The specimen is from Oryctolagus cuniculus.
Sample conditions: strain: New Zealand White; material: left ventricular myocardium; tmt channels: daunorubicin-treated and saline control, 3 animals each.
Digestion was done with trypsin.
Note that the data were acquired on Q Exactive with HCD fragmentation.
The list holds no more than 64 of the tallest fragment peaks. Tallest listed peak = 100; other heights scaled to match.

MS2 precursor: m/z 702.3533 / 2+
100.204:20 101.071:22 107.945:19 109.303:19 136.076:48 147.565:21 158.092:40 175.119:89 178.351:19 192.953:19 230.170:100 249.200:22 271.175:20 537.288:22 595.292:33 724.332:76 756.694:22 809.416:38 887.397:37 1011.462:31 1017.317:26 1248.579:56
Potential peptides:
1. (tmt)-YSDEYQTLR - 0.98
Mods: a TMT 6/10/11-plex tag on the N-terminus
Chemical formula: C59[13C]4H95N14[15N]O21
Calculated monoisotopic mass: 1402.6931 Da
Mass error: -0.8 ppm
Intensity explained: 67%
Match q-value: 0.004
Protein match: Histidine-rich glycoprotein (HRG, Q28640)
Protein positions: 102-110
Organism: Oryctolagus cuniculus
Order taken from the database: S2-D3, Q6-L8
Peaks accounted for:
Q immonium 101.071
Y immonium 136.076
y(1)-NH3 158.092
y(1) 175.119
whole tag 230.170
y(2)-NH3 271.175
b(3) 595.292
b(4) 724.332
y(6) 809.416
b(5) 887.397
y(8) 1011.462